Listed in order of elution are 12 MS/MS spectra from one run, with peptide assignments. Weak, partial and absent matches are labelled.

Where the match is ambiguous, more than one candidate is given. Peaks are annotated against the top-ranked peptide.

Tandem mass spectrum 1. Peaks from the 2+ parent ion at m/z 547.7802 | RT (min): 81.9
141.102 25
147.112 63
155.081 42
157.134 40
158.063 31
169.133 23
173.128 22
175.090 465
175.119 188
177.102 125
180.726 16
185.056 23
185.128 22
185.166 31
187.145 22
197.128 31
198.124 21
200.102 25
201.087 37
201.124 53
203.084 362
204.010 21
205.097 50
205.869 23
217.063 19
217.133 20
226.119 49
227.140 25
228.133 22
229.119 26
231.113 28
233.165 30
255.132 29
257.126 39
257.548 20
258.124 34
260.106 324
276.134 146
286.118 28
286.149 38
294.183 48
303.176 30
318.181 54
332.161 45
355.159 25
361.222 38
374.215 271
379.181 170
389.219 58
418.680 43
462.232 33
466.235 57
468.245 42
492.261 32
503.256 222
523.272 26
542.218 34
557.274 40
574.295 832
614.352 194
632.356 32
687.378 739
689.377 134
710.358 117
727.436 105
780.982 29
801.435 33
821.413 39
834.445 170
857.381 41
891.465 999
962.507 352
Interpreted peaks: 175.119 y1, 303.176 y2, 374.215 y3, 503.256 y4, 574.295 y5, 687.378 y6, 834.445 y7, 891.465 y8, 962.507 y9, 203.084 b2, 260.106 b3, 286.149 y2-NH3, 557.274 y5-NH3, 175.090 a2, 157.134 LA-CO internal, 177.102 GF-CO internal, 185.128 LA internal, 200.102 AQ internal, 201.087 AE internal, 205.097 GF internal, 276.134 AGF internal, 318.181 GFL internal, 389.219 AGFL internal
Call: MAGFLAEAQR as its M+1 isotope
Confidence in the match: near certain, 99%
Matched intensity: 72%; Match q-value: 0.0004; Protein's organism: Bdellovibrio bacteriovorus; Observed mass: 1093.546 Da (M+1 peak); Stretches of unproven order: none

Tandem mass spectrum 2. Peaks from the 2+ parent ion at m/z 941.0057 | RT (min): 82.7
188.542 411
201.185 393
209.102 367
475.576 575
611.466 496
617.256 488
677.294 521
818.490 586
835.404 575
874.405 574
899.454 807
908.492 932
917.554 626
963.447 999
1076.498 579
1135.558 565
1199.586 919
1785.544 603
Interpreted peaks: 963.447 y9, 1199.586 y11, 818.490 b9, 917.554 b10
Call: LAGGVAVIHVGAPSEVEM(+15.99)K as its M+1 isotope
Confidence in the match: toss-up, 60%
Observed mass: 1879.997 Da (M+1 peak)

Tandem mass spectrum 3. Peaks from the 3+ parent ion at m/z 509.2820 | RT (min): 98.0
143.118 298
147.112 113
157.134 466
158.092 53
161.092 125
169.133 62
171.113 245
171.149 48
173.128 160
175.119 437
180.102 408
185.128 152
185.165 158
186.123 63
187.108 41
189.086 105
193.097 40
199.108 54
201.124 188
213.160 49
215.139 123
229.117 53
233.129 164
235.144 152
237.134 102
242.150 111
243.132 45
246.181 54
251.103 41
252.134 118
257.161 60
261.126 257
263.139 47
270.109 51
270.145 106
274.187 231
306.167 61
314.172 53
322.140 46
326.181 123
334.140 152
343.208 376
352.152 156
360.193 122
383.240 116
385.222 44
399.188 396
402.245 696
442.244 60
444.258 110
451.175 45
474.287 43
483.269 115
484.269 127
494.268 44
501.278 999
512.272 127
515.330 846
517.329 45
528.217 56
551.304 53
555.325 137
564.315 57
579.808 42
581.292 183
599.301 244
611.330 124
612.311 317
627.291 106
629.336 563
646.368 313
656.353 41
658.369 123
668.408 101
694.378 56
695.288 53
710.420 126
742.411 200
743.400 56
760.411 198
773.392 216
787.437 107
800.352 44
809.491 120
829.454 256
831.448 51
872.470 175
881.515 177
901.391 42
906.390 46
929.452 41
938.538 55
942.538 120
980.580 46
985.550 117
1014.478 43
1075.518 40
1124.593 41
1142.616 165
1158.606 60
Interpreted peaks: 175.119 y1, 343.208 y3, 444.258 y4, 501.278 y5, 629.336 y6, 829.454 y8, 942.538 y9, 1142.616 y11, 185.128 b2, 158.092 y1-NH3, 326.181 y3-NH3, 483.269 y5-H2O, 611.330 y6-H2O, 612.311 y6-NH3, 306.167 y6-H2O²⁺, 157.134 a2, 252.134 PTA-H2O internal, 270.145 PTA internal, 314.172 AEL internal, 399.188 PTAE internal, 512.272 PTAEL internal, 599.301 PTAELS internal
Call: ALPTAELSLQGTPAR as its M+1 isotope
Confidence in the match: very likely, 90%
Matched intensity: 37%; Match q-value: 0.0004; Observed mass: 1524.824 Da (M+1 peak); Stretches of unproven order: A1-L2, P3-T4, A5-E6, S8-L9, P13-A14

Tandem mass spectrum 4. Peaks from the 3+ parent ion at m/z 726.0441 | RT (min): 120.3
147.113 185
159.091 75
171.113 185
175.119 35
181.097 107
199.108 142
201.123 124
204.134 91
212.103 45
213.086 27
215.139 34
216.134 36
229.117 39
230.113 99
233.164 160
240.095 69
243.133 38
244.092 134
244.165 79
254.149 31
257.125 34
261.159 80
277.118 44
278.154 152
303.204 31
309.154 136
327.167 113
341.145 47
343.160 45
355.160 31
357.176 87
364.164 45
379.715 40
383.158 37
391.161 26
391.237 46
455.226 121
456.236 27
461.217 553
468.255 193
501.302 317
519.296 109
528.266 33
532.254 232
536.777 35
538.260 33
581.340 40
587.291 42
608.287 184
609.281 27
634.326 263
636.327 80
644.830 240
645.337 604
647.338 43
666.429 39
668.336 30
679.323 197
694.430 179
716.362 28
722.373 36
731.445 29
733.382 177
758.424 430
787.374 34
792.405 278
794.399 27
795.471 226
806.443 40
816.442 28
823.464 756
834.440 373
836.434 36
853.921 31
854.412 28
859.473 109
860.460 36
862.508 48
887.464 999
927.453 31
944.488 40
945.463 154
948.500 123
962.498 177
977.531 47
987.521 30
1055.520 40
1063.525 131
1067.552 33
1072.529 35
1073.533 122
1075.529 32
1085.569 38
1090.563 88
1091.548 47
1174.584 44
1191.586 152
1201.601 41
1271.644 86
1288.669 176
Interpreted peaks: 147.113 y1, 278.154 y2, 391.237 y3, 519.296 y4, 634.326 y5, 733.382 y6, 834.440 y7, 962.498 y8, 1090.563 y9, 1288.669 y11, 644.830 y11²⁺, 532.254 b4, 645.337 b5, 758.424 b6, 379.715 b6²⁺, 887.464 b7, 1085.569 b9, 309.154 y5-NH3²⁺, 716.362 y6-NH3, 944.488 y8-H2O, 945.463 y8-NH3, 1073.533 y9-NH3, 536.777 y9-H2O²⁺, 1174.584 y10-NH3, 1271.644 y11-NH3, 636.327 y11-NH3²⁺, 468.255 b4-CH4SO, 581.340 b5-CH4SO, 694.430 b6-CH4SO, 823.464 b7-CH4SO, 1067.552 b9-H2O, 859.473 a7, 171.113 PT-CO internal, 181.097 PT-H2O internal, 199.108 PT internal, 201.123 TV internal, 212.103 TQ-H2O internal, 215.139 LE-CO internal, 229.117 LD internal, 230.113 TQ internal, 243.133 LE internal, 244.092 DQ internal, 257.125 QQ internal, 327.167 PTQ internal, 343.160 VDQ internal, 357.176 DQL internal, 455.226 PTQQ internal
Call: RM(+15.99)LDILEPTQQTVDQLMK as its M+1 isotope
Confidence in the match: near certain, 99%
Matched intensity: 66%; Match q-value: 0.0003; Protein's organism: Bdellovibrio bacteriovorus; Observed mass: 2175.110 Da (M+1 peak); Stretches of unproven order: R1-D4, P8-T9

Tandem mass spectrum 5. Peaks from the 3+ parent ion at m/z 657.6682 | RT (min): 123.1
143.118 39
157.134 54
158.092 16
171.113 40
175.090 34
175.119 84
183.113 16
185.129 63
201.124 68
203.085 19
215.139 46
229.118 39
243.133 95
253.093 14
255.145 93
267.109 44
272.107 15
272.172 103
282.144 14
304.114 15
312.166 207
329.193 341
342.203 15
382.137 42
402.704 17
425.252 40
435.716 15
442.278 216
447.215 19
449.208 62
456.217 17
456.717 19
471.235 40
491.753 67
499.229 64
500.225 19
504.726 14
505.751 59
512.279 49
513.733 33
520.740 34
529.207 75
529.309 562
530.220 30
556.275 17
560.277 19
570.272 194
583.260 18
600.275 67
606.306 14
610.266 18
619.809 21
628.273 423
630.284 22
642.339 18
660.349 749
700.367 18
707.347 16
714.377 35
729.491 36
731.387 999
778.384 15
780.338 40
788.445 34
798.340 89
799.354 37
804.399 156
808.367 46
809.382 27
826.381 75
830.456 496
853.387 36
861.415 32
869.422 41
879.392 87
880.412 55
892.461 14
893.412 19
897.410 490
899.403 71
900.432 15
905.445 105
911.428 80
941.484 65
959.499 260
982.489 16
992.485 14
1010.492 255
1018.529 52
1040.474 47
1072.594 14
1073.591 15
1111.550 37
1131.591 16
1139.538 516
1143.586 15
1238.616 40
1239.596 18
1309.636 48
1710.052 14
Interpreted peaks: 175.119 y1, 272.172 y2, 329.193 y3, 442.278 y4, 529.309 y5, 660.349 y6, 731.387 y7, 830.456 y8, 959.499 y9, 499.229 b4, 628.273 b5, 826.381 b7, 897.410 b8, 449.208 b8²⁺, 1010.492 b9, 505.751 b9²⁺, 1139.538 b10, 570.272 b10²⁺, 1238.616 b11, 619.809 b11²⁺, 1309.636 b12, 158.092 y1-NH3, 255.145 y2-NH3, 312.166 y3-NH3, 425.252 y4-NH3, 512.279 y5-NH3, 642.339 y6-H2O, 941.484 y9-H2O, 610.266 b5-H2O, 808.367 b7-H2O, 879.392 b8-H2O, 992.485 b9-H2O, 471.235 a4, 600.275 a5, 1111.550 a10, 143.118 VA-CO internal, 157.134 AL-CO internal, 171.113 VA internal, 175.090 AM-CO internal, 183.113 SI-H2O internal, 185.129 AL internal, 201.124 SI internal, 203.085 AM internal, 215.139 LE-CO internal, 229.118 EV internal, 243.133 LE internal, 253.093 DH internal, 267.109 HE internal, 342.203 LEV internal, 382.137 DHE internal, 529.207 FDHE internal
Call: VFDHEPTALEVAMSIGPR as its M+2 isotope
Confidence in the match: near certain, 99%
Matched intensity: 83%; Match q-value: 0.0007; Protein's organism: Bdellovibrio bacteriovorus; Observed mass: 1969.983 Da (M+2 peak); Stretches of unproven order: V1-H4, P6-T7

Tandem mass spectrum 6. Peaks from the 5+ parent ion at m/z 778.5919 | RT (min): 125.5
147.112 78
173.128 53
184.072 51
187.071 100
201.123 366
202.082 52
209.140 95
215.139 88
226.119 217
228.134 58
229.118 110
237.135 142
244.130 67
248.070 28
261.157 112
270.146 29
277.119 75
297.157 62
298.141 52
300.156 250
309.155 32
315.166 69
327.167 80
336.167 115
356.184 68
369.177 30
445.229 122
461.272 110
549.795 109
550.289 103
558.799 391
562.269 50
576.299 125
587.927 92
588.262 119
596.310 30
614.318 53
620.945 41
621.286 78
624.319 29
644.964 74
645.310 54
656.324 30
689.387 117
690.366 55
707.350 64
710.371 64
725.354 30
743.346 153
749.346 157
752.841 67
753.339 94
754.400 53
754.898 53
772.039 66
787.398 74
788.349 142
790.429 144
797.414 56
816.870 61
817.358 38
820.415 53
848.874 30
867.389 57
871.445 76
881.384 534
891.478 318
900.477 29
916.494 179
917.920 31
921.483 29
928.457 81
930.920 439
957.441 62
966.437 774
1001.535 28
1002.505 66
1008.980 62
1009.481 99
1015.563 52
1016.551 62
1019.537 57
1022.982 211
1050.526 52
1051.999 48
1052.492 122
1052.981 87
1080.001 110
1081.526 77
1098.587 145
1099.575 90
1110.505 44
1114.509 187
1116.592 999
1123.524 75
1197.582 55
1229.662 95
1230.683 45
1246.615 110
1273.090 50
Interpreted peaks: 147.112 y1, 261.157 y2, 461.272 y4, 576.299 y5, 689.387 y6, 790.429 y7, 891.478 y8, 1019.537 y9, 1116.592 y10, 558.799 y10²⁺, 1229.662 y11, 237.135 b2, 445.229 b4, 1110.505 b9, 752.841 b12²⁺, 788.349 b13²⁺, 816.870 b14²⁺, 881.384 b15²⁺, 587.927 b15³⁺, 930.920 b16²⁺, 620.945 b16³⁺, 966.437 b17²⁺, 1022.982 b18²⁺, 1080.001 b19²⁺, 1123.524 b20²⁺, 749.346 b20³⁺, 1273.090 b23²⁺, 244.130 y2-NH3, 1001.535 y9-H2O, 1002.505 y9-NH3, 1098.587 y10-H2O, 1099.575 y10-NH3, 549.795 y10-H2O²⁺, 550.289 y10-NH3²⁺, 356.184 b3-H2O, 957.441 b17-H2O²⁺, 1114.509 b20-H2O²⁺, 209.140 a2, 173.128 SL-CO internal, 184.072 NS-H2O internal, 187.071 GE internal, 201.123 SL internal, 202.082 NS internal, 215.139 TI internal, 226.119 PQ internal, 228.134 LN internal, 229.118 EV internal, 277.119 FE internal, 297.157 LNS-H2O internal, 300.156 EVA internal, 309.155 PQT-H2O internal, 315.166 LNS internal, 327.167 PQT internal, 656.324 PQTTID internal, 588.262 b15³⁺ isotope, 753.339 b12²⁺ isotope
Call: HVHAPFEYEEHQAGEVALNSLGELLPQTTIDSINK as its M+2 isotope
Confidence in the match: near certain, 99%
Matched intensity: 76%; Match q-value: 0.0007; Protein's organism: Bdellovibrio bacteriovorus; Observed mass: 3887.923 Da (M+2 peak); Stretches of unproven order: H1-V2, H3-A4, P5-E9, E10-Q12, L21-E23, S32-I33

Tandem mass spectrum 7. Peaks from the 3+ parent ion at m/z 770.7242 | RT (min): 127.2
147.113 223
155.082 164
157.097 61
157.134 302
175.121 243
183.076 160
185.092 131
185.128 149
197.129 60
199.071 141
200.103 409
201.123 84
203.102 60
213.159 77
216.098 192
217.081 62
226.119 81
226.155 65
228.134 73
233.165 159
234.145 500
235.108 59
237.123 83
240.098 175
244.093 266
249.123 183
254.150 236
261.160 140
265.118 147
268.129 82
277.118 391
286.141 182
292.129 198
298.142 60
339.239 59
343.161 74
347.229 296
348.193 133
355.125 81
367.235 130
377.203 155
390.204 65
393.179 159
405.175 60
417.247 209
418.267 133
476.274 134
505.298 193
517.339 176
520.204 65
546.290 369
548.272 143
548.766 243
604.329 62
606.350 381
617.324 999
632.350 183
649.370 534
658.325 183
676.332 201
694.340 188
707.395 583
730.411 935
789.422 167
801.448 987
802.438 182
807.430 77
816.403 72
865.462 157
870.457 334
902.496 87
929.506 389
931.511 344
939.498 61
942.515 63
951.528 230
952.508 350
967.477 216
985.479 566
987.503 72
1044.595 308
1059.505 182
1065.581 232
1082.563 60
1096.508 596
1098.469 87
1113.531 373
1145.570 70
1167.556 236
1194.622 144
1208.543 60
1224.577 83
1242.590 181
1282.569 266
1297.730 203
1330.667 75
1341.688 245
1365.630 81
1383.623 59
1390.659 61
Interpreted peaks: 147.113 y1, 234.145 y2, 347.229 y3, 418.267 y4, 505.298 y5, 606.350 y6, 707.395 y7, 870.457 y8, 985.479 y9, 1113.531 y10, 1242.590 y11, 203.102 b2, 694.340 b6, 807.430 b7, 201.123 y4-NH3²⁺, 967.477 y9-H2O, 1096.508 y10-NH3, 548.272 y10-H2O²⁺, 548.766 y10-NH3²⁺, 1224.577 y11-H2O, 185.092 b2-H2O, 286.141 b3-H2O, 676.332 b6-H2O, 789.422 b7-H2O, 902.496 b8-H2O, 390.204 LFE internal, 393.179 TYQ internal, 405.175 FEQ internal, 520.204 FEQD internal
Call: TTTYQVLLFEQDYTTSAISK as its M+1 isotope
Confidence in the match: near certain, 99%
Matched intensity: 32%; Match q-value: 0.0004; Protein's organism: Bdellovibrio bacteriovorus; Observed mass: 2309.151 Da (M+1 peak); Stretches of unproven order: T3-V6, L8-F9

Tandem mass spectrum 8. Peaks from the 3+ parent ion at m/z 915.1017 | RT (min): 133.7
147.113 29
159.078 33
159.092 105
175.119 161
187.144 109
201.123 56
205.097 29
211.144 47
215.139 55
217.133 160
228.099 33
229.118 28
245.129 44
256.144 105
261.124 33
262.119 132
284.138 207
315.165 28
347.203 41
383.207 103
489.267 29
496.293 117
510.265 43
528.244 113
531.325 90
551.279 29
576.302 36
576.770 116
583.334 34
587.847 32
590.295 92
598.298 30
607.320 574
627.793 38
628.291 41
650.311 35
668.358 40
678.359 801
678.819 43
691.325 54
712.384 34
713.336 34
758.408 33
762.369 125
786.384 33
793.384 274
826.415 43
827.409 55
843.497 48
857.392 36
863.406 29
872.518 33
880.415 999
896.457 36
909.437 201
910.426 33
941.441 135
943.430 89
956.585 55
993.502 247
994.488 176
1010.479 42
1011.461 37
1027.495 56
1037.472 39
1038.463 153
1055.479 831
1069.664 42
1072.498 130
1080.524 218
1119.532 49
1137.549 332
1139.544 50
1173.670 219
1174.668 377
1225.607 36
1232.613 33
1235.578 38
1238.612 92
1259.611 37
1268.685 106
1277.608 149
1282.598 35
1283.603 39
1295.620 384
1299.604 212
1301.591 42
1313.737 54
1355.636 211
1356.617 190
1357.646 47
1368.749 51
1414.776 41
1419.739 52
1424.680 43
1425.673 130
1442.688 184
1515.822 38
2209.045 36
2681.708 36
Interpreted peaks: 175.119 y1, 347.203 y3, 510.265 y4, 607.320 y5, 678.359 y6, 793.384 y7, 880.415 y8, 993.502 y9, 1080.524 y10, 1137.549 y11, 1238.612 y12, 1295.620 y13, 1442.688 y14, 211.144 b2, 496.293 b4, 583.334 b5, 826.415 b7, 941.441 b8, 1055.479 b9, 1299.604 b11, 590.295 y5-NH3, 1119.532 y11-H2O, 1277.608 y13-H2O, 1424.680 y14-H2O, 1425.673 y14-NH3, 713.336 y14-NH3²⁺, 786.384 y15-H2O²⁺, 1037.472 b9-H2O, 1038.463 b9-NH3, 159.078 GT internal, 201.123 SI internal, 205.097 FG internal, 217.133 PF-CO internal, 245.129 PF internal, 256.144 PW-CO internal, 261.124 PY internal, 284.138 PW internal, 315.165 VSQ internal, 383.207 PWV internal, 598.298 PWVSQ internal, 159.092 Imm-W
Call: LPWVSQDDNPFFGTGSISDAPYTAR as its M+2 isotope
Confidence in the match: near certain, 99%
Matched intensity: 64%; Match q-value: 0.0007; Protein's organism: Bdellovibrio bacteriovorus; Observed mass: 2742.283 Da (M+2 peak); Stretches of unproven order: L1-P2, W3-V4, Q6-D7, P10-F11, T23-A24

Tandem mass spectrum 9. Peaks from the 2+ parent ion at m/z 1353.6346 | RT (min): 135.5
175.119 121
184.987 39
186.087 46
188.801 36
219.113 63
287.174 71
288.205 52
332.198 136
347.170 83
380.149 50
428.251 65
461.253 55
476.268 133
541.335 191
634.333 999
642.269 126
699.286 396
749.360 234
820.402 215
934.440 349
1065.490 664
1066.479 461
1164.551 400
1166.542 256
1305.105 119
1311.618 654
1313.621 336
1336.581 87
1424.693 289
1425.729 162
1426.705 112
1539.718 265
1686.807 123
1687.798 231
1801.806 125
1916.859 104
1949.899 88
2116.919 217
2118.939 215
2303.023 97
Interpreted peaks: 175.119 y1, 288.205 y2, 476.268 y4, 634.333 y6, 749.360 y7, 820.402 y8, 934.440 y9, 1065.490 y10, 1164.551 y11, 1311.618 y12, 1424.693 y13, 1539.718 y14, 1686.807 y15, 2116.919 y19, 332.198 b3, 186.087 GQ internal, 219.113 AF internal, 347.170 AFAG internal, 1687.798 y15 isotope
Call: IAFAGQSDNNFDIFVMNADGTGMIR as its M+2 isotope
Confidence in the match: very likely, 95%
Matched intensity: 62%; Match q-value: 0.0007; Protein's organism: Bdellovibrio bacteriovorus; Observed mass: 2705.255 Da (M+2 peak); Stretches of unproven order: I1-F3, A4-Q6, S7-N10, G20-T21, G22-M23

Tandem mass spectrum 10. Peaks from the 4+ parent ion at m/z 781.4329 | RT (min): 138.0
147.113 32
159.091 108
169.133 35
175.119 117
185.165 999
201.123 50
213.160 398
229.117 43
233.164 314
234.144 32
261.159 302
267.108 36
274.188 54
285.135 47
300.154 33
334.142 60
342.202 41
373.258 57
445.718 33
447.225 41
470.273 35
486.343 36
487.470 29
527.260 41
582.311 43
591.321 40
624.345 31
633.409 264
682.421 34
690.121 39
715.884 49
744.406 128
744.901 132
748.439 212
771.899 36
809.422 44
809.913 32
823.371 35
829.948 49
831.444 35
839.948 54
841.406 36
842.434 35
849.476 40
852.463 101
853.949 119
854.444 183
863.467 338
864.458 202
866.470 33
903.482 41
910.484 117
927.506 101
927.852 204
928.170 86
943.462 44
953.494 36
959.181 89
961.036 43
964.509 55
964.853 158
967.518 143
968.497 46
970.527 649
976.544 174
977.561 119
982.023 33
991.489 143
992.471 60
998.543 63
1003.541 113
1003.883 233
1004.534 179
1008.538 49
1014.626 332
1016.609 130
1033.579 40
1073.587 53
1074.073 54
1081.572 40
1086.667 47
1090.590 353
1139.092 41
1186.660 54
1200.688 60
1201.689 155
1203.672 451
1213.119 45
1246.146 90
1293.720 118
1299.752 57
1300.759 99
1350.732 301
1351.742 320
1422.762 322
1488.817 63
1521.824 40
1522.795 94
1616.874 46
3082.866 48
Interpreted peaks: 175.119 y1, 274.188 y2, 373.258 y3, 486.343 y4, 633.409 y5, 748.439 y6, 863.467 y7, 976.544 y8, 1090.590 y9, 1203.672 y10, 1350.732 y11, 744.406 y12²⁺, 1616.874 y13, 927.506 y24³⁺, 970.527 y25³⁺, 1003.541 y26³⁺, 213.160 b2, 342.202 b3, 682.421 b6, 591.321 b16³⁺, 1073.587 b19²⁺, 1186.660 y10-NH3, 964.509 y16-NH3²⁺, 1488.817 b14-NH3, 185.165 a2, 201.123 VE-CO internal, 229.117 VE internal, 233.164 FL-CO internal, 261.159 FL internal, 267.108 EH internal, 285.135 HF internal, 300.154 VEA internal, 470.273 EALR internal, 527.260 LEHF internal, 744.901 y12²⁺ isotope, 1003.883 y26³⁺ isotope, 1351.742 y11 isotope
Call: IVEALRPGVELNTLEHFLNIDDFLVVR as its M+1 isotope
Confidence in the match: near certain, 98%
Matched intensity: 57%; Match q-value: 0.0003; Protein's organism: Bdellovibrio bacteriovorus; Observed mass: 3121.702 Da (M+1 peak); Stretches of unproven order: A4-R6, P7-L14

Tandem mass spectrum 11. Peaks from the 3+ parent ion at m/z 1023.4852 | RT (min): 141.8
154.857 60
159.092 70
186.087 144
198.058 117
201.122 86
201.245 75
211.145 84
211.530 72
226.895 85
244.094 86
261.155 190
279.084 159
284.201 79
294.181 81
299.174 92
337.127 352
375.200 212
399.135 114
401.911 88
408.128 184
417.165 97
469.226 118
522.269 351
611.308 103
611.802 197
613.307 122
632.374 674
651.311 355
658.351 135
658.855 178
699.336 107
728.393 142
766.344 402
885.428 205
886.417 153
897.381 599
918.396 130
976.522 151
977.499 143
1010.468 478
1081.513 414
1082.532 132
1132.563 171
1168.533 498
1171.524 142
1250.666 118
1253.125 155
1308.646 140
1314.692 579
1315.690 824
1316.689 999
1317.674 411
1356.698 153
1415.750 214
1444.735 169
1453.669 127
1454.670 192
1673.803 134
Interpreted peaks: 261.155 y2, 375.200 y3, 522.269 y4, 651.311 y5, 766.344 y6, 897.381 y7, 1010.468 y8, 1081.513 y9, 1168.533 y10, 1453.669 y13, 885.428 b8, 1356.698 b13, 1082.532 y21-H2O²⁺, 244.094 N(+0.98)AG internal, 159.092 Imm-W, 1454.670 y13 isotope
Call: WGGDVQELGLTTVAN(+0.98)AGDLSAIMDEFNNK as its M+2 isotope
Confidence in the match: likely, 80%
Observed mass: 3067.434 Da (M+2 peak)

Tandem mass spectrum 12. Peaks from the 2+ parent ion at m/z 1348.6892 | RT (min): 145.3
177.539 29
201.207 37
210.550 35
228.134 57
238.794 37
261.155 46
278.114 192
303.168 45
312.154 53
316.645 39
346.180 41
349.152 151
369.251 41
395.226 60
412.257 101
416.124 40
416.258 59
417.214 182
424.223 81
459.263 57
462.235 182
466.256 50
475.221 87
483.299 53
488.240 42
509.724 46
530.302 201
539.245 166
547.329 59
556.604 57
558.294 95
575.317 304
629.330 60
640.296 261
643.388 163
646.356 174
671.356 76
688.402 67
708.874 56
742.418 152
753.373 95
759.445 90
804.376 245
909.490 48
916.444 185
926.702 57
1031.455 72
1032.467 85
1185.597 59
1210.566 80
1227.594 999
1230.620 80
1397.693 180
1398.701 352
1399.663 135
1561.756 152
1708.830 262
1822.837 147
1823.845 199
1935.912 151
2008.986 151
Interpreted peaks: 261.155 y2, 424.223 y3, 539.245 y4, 640.296 y5, 753.373 y6, 916.444 y7, 1031.455 y8, 1227.594 y10, 1397.693 y12, 1822.837 y15, 1935.912 y16, 462.235 b4, 575.317 b5, 688.402 b6, 759.445 b7, 1210.566 y10-NH3, 558.294 b5-NH3, 742.418 b7-NH3, 228.134 NL internal, 278.114 YN internal, 312.154 PVD internal, 349.152 AYN internal, 412.257 NLLA internal, 475.221 PVDY internal, 1032.467 y8 isotope, 1398.701 y12 isotope, 1823.845 y15 isotope
Call: LAYNLLALDFYGIPVDYLTDYNK as its M+2 isotope
Confidence in the match: near certain, 99%
Matched intensity: 61%; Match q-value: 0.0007; Protein's organism: Bdellovibrio bacteriovorus; Observed mass: 2695.364 Da (M+2 peak); Stretches of unproven order: L1-N4, D9-Y11, G12-I13, P14-V15, N22-K23

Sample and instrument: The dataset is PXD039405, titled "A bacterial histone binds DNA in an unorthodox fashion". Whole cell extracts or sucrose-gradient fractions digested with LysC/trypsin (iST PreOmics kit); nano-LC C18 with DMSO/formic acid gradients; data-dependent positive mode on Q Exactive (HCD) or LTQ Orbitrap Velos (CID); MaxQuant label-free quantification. Recorded for this sample: organism: Bdellovibrio bacteriovorus; material: cells; extract: whole cell extract; method: Q Exactive, HCD, 120 min gradient. Cleaved with trypsin. Precursor fragmentation: HCD.